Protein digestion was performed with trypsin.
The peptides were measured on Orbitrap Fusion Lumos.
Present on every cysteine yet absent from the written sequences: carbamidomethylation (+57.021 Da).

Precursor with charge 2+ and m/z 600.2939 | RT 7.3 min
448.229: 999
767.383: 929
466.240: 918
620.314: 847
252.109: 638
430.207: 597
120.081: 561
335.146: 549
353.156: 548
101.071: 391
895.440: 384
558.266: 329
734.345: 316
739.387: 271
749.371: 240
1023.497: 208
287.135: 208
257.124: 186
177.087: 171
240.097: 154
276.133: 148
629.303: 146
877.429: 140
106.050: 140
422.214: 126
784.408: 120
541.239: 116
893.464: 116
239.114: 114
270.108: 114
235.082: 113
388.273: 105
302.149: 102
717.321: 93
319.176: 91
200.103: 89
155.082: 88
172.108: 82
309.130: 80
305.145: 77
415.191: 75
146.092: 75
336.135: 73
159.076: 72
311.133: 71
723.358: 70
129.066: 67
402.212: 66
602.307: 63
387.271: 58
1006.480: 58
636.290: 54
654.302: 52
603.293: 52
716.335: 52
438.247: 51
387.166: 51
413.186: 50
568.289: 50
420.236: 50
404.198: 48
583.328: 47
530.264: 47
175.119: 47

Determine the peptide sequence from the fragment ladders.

The 2+ precursor ion, m/z 600.2939, has neutral mass 1198.573 Da.

y ladder, read from the C-terminal end, beginning with water plus a proton (19.018):
y1 106.050: +87.032 = S
y2 177.087: +71.037 = A
y3 305.145: +128.058 = Q
y(n) 734.345: +429.200 = an unresolved gap
The gap from the last y ion to the whole peptide (MH+) is 465.24, which corresponds to an unresolved gap

In the b series, reading runs from the N-terminus and begins at a proton (1.007):
b2 252.109: +251.102 = a gap that may be H + N (this step gives no order)
b3 353.156: +101.047 = T
b4 466.240: +113.084 = L/I
b6 620.314: +154.074 = a gap that may be G + P (this step gives no order)
b7 767.383: +147.069 = F
b8 895.440: +128.057 = Q
b9 1023.497: +128.057 = Q
Subtract the last b ion from the whole peptide (MH+, less water): 158.07 = a gap that may be A + S, or G + T (this step gives no order)

Combined: <gap 251.102>TL<gap 154.074>FQQAS. These steps give only the mass of each gap. I and L are not distinguished.

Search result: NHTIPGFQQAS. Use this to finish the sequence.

Gap 251.102 -> NH (251.102)
Gap 154.074 -> PG (154.074)
Calculated mass 1198.573 Da; observed 1198.573 Da.

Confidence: 99%
Ions assigned:
101.071 → imm(Q)
106.050 → y1
120.081 → imm(F)
155.082 → int PG
159.076 → y2-H2O
172.108 → int QA-CO
177.087 → y2
200.103 → int QA
235.082 → b2-NH3
239.114 → int HT
252.109 → b2
257.124 → int QQ
276.133 → int FQ
287.135 → y3-H2O
302.149 → b6-NH3++
305.145 → y3
335.146 → b3-H2O
353.156 → b3
415.191 → y4-H2O
430.207 → int PGFQ
438.247 → a4
448.229 → b8++
466.240 → b4
558.266 → int PGFQQ
602.307 → b6-H2O
603.293 → b6-NH3
620.314 → b6
629.303 → int PGFQQA
716.335 → y7-H2O
717.321 → y7-NH3
734.345 → y7
739.387 → a7
749.371 → b7-H2O
767.383 → b7
877.429 → b8-H2O
895.440 → b8
1006.480 → b9-NH3
1023.497 → b9